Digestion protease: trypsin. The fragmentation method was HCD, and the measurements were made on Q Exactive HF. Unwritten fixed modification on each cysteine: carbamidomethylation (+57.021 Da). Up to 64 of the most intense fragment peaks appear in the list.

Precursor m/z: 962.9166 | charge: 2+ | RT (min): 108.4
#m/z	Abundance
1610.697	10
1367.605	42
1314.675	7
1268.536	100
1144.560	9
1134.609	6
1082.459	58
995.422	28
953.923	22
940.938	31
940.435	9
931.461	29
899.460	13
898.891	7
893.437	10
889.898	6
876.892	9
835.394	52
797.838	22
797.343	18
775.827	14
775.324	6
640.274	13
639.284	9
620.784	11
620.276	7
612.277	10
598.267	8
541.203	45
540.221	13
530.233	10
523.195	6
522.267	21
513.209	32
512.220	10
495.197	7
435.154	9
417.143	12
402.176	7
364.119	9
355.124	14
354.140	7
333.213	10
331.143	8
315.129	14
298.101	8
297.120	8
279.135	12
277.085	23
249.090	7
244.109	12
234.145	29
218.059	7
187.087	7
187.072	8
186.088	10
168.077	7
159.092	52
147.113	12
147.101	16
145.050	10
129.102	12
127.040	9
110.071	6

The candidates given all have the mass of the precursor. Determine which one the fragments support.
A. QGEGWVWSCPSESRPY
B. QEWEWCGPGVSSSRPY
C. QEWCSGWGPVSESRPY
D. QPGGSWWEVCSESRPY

QGEGWVWSCPSESRPY, choice A.

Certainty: 99%
Assigned peaks: imm. W 159.092, b2-H2O 168.077, b2 186.088, internal-GE 187.072, internal-GW 244.109, y2 279.135, b3-H2O 297.120, b3-NH3 298.101, b3 315.129, b4-H2O 354.140, b4-NH3 355.124, y4 522.267, b5-H2O 540.221, b5-NH3 541.203, b6-H2O 639.284, b6-NH3 640.274, y13-NH3(2+) 797.343, y13-NH3(2+) isotope 797.838, y7 835.394, y15(2+) 898.891, prec-H2O(2+) 953.923, y8 995.422, y9 1082.459, y10 1268.536, y11 1367.605, y13 1610.697